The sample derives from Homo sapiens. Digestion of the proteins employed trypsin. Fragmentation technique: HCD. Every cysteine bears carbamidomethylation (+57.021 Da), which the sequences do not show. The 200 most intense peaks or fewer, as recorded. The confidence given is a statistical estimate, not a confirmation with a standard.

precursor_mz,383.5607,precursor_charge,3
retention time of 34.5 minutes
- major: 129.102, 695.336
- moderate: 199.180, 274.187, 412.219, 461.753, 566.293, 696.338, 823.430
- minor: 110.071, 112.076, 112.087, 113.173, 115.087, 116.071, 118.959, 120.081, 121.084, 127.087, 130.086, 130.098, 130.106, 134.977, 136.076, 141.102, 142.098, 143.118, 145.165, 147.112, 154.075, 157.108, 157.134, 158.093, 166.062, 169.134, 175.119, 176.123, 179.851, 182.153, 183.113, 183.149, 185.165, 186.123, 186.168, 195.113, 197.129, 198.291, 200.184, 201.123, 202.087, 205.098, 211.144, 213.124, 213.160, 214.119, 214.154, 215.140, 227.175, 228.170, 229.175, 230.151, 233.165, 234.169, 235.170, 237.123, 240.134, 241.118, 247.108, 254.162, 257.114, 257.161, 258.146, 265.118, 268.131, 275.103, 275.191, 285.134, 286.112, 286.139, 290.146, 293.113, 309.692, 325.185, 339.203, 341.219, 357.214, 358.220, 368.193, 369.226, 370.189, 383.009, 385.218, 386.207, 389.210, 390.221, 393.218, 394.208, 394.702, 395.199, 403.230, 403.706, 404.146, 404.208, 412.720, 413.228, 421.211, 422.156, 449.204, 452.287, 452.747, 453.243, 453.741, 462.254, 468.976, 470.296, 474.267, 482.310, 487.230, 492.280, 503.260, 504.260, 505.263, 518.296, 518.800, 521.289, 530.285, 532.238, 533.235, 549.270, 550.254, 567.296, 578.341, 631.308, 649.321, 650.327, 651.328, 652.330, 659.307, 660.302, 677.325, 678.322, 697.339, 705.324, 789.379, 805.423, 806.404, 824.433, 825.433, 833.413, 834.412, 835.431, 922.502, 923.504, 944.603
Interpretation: LIVKEYEVR
Certainty: 99%
Other possibilities: nothing close
PTMs: none; Intensity explained: 78%; Cleavages seen: 8 of 8; Precursor neutral mass: 1147.660 Da
Assigned peaks: 112.087 imm. R-NH3, 136.076 imm. Y, 157.108 y1-H2O, 158.093 y1-NH3, 175.119 y1, 176.123 y1 isotope, 185.165 internal IV-CO, 186.168 internal IV-CO isotope, 199.180 a2, 200.184 a2 isotope, 213.160 internal IV, 227.175 b2, 228.170 internal VK, 229.175 internal VK isotope, 230.151 internal KE-CO, 240.134 internal KE-H2O, 257.161 y2-NH3, 258.146 internal KE, 265.118 internal EY-CO, 274.187 y2, 275.103 internal EY-H2O, 275.191 y2 isotope, 293.113 internal EY, 339.203 internal VKE-H2O, 357.214 internal VKE, 358.220 internal VKE isotope, 385.218 y3-H2O, 386.207 y3-NH3, 403.230 y3, 403.706 y6-NH3++, 404.146 internal EYE-H2O, 404.208 y6-NH3++ isotope, 412.219 y6++, 412.720 y6++ isotope, 421.211 internal KEY, 422.156 internal EYE, 452.747 y7-H2O++, 453.243 y7-NH3++, 453.741 y7-NH3++ isotope, 461.753 y7++, 462.254 y7++ isotope, 470.296 internal IVKE, 518.296 y8++, 518.800 y8++ isotope, 549.270 y4-NH3, 550.254 internal KEYE, 566.293 y4, 567.296 y4 isotope, 677.325 y5-H2O, 695.336 y5, 696.338 y5 isotope, 697.339 y5 2nd isotope, 805.423 y6-H2O, 806.404 y6-NH3, 823.430 y6, 824.433 y6 isotope, 825.433 y6 2nd isotope, 922.502 y7, 923.504 y7 isotope